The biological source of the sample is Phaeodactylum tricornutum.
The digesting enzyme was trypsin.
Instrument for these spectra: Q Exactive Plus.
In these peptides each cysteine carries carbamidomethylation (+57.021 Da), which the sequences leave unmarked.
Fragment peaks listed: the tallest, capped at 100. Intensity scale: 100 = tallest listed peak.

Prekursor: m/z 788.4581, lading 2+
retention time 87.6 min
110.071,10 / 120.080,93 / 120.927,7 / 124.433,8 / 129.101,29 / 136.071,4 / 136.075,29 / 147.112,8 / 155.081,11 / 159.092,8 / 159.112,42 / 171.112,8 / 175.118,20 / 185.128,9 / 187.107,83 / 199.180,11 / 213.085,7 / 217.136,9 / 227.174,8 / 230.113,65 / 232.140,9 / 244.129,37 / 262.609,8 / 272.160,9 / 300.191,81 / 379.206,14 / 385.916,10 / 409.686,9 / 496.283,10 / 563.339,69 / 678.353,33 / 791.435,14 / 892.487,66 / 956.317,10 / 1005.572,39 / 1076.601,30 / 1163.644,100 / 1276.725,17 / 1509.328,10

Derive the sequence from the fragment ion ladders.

The neutral mass is 1574.902 Da for the 2+ precursor at m/z 788.4581.

y series | from C-terminus | start H2O + H+ (19.018):
y1 175.118: +156.100 = R
y2 232.140: +57.022 = G
y3 379.206: +147.066 = F
y5 563.339: +184.133 = tentatively A + L/I, order unknown
y6 678.353: +115.014 = D
y7 791.435: +113.082 = L/I
y8 892.487: +101.052 = T
y9 1005.572: +113.085 = L/I
y10 1076.601: +71.029 = A
y11 1163.644: +87.043 = S
y12 1276.725: +113.081 = L/I
Whole peptide (MH+) minus the last y ion: 299.18 = residues not identified by this step

b-ion ladder, read starting at the N-terminus, from a single proton (1.007):
b2 187.107: +186.100 = tentatively S + V, order unknown
b3 300.191: +113.084 = L/I

Result: <gap 186.100>LLSALTLD<gap 184.133>FGR, incomplete where a mass is shown. Mass does not tell L from I, so L stands for either.

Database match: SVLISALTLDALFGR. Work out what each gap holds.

186.100: SV, 186.100 by calculation
184.133: AL, 184.121 by calculation
The whole peptide comes to 1574.903 Da, against 1574.902 measured.

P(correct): 0.99
Annotation:
120.080: imm(F)
159.112: a2
175.118: y1
185.128: AL internal
187.107: b2
199.180: LI-CO internal
227.174: LI internal
232.140: y2
272.160: ISA internal
300.191: b3
379.206: y3
563.339: y5
678.353: y6
791.435: y7
892.487: y8
1005.572: y9
1076.601: y10
1163.644: y11
1276.725: y12